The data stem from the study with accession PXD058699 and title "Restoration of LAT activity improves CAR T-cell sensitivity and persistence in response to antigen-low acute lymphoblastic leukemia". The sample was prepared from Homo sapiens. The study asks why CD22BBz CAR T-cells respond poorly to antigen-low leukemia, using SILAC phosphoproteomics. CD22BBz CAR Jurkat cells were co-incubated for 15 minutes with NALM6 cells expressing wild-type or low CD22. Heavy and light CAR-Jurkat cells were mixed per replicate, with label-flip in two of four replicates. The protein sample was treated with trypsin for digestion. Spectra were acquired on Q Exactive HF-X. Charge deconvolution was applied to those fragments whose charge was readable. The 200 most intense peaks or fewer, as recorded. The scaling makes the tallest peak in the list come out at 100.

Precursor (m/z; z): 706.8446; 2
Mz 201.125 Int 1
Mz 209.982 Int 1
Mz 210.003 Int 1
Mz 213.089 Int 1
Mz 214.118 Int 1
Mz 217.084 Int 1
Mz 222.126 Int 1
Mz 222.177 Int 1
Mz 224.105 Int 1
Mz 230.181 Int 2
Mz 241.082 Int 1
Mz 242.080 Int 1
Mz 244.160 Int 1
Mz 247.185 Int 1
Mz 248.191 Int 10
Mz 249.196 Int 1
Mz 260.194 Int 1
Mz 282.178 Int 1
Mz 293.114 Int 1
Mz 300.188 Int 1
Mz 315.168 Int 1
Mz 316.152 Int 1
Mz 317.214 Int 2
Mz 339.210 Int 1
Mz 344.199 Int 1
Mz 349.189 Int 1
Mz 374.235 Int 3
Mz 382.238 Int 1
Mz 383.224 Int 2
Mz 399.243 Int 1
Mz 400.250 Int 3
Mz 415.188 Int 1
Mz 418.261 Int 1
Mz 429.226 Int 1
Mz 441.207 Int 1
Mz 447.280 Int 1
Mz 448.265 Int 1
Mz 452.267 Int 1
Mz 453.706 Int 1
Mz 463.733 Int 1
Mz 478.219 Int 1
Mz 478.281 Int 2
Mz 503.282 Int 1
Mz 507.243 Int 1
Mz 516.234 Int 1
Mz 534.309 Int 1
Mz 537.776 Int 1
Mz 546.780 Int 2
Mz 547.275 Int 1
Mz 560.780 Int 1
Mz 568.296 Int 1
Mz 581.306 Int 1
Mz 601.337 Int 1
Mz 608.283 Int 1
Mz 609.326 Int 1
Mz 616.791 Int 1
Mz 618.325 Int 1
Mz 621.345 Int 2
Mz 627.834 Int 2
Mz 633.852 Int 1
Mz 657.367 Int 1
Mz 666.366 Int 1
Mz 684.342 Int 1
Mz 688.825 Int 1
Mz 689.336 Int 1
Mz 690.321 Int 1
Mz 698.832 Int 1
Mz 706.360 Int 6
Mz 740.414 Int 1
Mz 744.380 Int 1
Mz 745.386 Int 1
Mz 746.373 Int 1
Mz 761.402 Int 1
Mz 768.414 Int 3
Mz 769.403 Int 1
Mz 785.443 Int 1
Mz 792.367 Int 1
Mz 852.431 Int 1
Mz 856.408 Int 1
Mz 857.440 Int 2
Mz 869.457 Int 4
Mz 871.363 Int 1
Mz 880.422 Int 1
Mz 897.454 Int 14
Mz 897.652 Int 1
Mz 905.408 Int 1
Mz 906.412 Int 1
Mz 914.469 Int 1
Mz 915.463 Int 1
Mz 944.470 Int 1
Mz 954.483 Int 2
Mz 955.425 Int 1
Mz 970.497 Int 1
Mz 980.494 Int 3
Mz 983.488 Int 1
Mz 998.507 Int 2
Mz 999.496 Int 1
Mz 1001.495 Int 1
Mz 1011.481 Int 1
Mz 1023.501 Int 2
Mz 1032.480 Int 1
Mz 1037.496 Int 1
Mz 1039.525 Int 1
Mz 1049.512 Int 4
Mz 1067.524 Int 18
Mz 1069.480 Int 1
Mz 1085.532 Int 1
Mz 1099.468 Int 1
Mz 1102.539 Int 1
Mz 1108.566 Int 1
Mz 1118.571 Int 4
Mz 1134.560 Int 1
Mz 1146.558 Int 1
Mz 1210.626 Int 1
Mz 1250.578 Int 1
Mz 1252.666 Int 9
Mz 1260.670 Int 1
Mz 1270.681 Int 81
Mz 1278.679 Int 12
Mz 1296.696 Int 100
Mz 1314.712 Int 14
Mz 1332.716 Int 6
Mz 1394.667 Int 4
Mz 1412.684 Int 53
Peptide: R[Label:13C(6)]GLNSSFETS[Phospho]PK[Label:2H(4)]
Confidence: 90%
Monoisotopic mass: 1411.6742 Da | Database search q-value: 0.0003 | Organism: Homo sapiens | Precursor neutral mass: 1411.675 Da | Residues the ladder does not order: G2-N4, P11-K12
Assignments: 230.181 = y2-H2O; 248.191 = y2; 249.196 = y2 13C; 317.214 = y3-H3PO4; 415.188 = y3; 418.261 = y4-H3PO4; 447.280 = b4; 516.234 = y4; 534.309 = b5; 621.345 = b6; 740.414 = a7; 768.414 = b7; 869.457 = a8; 880.422 = b8-NH3; 897.454 = b8; 970.497 = a9; 980.494 = b9-H2O; 998.507 = b9; 999.496 = b9 13C; 1067.524 = b10-H3PO4; 1250.578 = y11; 1412.684 = prec